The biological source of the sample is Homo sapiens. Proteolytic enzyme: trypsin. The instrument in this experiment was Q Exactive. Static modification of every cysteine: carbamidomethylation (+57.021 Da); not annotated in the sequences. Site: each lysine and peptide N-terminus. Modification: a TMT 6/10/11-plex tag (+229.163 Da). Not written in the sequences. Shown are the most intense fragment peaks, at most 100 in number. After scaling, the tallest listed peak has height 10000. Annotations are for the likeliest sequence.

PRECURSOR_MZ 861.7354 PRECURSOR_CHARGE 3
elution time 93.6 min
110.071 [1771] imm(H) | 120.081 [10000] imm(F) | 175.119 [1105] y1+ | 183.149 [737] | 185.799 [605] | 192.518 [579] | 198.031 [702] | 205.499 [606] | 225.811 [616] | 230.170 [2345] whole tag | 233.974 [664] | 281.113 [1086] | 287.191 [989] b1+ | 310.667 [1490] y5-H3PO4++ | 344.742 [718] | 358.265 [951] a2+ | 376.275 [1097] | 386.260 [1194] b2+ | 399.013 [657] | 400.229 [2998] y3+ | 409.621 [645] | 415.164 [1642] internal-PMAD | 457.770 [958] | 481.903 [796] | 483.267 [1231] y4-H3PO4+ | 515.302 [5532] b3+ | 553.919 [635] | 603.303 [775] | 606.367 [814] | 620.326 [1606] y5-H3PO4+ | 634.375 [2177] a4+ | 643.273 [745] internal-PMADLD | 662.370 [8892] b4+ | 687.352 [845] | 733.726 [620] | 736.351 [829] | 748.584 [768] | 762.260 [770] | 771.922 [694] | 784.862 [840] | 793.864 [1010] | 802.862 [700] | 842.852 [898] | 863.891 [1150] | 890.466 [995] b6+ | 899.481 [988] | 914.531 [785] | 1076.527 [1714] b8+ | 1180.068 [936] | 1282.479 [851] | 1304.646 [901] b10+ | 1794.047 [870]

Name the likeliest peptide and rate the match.
1. GVEFPMADLDALS[+79.9663]PIHT[+79.9663]PQR (very strong)

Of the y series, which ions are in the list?
y1 and y3.

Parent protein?
TOM1-like protein 2 (TOM1L2, Q6ZVM7), residues 148 to 167.

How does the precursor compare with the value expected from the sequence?
Computed m/z 861.7354, giving 0.0 ppm error.